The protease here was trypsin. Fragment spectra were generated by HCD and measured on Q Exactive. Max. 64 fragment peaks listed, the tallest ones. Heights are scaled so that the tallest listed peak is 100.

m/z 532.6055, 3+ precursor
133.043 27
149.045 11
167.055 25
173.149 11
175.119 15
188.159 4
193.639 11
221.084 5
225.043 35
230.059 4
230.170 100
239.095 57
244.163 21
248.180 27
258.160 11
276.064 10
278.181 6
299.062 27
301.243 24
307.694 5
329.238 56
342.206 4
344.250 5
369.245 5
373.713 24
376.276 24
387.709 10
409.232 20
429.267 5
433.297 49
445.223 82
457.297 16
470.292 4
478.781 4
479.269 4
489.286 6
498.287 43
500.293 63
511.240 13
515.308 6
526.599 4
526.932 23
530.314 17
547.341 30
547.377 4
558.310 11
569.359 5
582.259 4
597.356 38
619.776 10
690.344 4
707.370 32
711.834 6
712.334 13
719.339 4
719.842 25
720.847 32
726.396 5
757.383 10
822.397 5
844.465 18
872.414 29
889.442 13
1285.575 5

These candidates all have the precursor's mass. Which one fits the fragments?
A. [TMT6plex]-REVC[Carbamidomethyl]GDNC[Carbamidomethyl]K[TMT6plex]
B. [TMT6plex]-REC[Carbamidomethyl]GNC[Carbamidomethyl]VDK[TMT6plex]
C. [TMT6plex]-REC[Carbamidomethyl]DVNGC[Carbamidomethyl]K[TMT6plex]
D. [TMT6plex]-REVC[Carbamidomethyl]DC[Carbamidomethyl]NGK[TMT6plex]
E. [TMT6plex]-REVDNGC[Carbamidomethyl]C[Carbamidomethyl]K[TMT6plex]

D, sequence [TMT6plex]-REVC[Carbamidomethyl]DC[Carbamidomethyl]NGK[TMT6plex]. The b and y ion matches total 7 for A, 4 for B, 7 for C, 13 for D and 5 for E.

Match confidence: 0.99
Identified fragments:
imm(C(cam)) 133.04
b1++ 193.64
tag ion 230.17
b2++ 258.16
b3++ 307.69
y1 376.28
b4++ 387.71
y2 433.30
b5++ 445.22
b2-NH3 498.29
b2 515.31
prec-H2O+++ 526.60
prec-NH3+++ 526.93
y3-NH3 530.31
y3 547.34
b7++ 582.26
b3-NH3 597.36
y4-NH3 690.34
y4 707.37
b4-NH3 757.38
y5 822.40
b5-NH3 872.41
b5 889.44